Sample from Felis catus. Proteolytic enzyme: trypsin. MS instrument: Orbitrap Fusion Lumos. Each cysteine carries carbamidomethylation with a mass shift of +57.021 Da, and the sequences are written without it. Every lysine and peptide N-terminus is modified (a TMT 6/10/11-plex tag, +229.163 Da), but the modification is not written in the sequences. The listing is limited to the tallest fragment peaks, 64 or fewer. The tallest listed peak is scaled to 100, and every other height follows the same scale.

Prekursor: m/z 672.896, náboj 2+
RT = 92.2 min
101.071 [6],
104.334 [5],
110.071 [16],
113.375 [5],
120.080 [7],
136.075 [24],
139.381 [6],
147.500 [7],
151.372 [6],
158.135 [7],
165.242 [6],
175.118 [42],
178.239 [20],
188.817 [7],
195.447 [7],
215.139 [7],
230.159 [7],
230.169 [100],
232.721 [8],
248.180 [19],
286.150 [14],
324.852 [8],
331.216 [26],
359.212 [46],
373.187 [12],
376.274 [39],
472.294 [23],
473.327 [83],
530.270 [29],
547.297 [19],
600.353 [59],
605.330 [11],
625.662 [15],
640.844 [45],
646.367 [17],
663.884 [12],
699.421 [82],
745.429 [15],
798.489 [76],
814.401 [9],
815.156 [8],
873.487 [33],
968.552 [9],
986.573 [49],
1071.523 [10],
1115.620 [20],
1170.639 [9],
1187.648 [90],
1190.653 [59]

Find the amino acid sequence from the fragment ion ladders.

The precursor has m/z 672.896 and charge 2+, which gives a neutral mass of 1343.777 Da.

Reading the y ions from the C-terminus, with water plus a proton (19.018) as the start:
y1 175.118: +156.100 = R
y 547.297: +372.179 = an unresolved gap
y 646.367: +99.070 = V
y 745.429: +99.062 = V
y 873.487: +128.058 = Q
y 986.573: +113.086 = L/I
What is left from the last y ion to MH+: 358.21 = E with the terminal +229.16

b series (read from the N-terminus; start 1.007, a proton):
b1 359.212: +358.205 = E with the terminal +229.16
b2 472.294: +113.082 = L/I
b3 600.353: +128.059 = Q
b4 699.421: +99.068 = V
b5 798.489: +99.068 = V

Together the steps give ELQVV<gap 372.179>R, with each open stretch written as its mass. Mass does not tell L from I, so L stands for either.

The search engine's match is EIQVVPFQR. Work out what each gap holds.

- PFQ: calculated 372.180, observed 372.179
Total: 1343.776 Da calculated, 1343.777 Da from the precursor.

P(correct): 99%
Annotation:
  101.071 imm. Q
  120.080 imm. F
  175.118 y1
  230.169 tag ion
  286.150 y2-17
  331.216 a1
  359.212 b1
  373.187 internal PFQ
  472.294 b2
  530.270 y4-17
  547.297 y4
  600.353 b3
  646.367 y5
  663.884 parent-18(2+)
  699.421 b4
  745.429 y6
  798.489 b5
  873.487 y7
  986.573 y8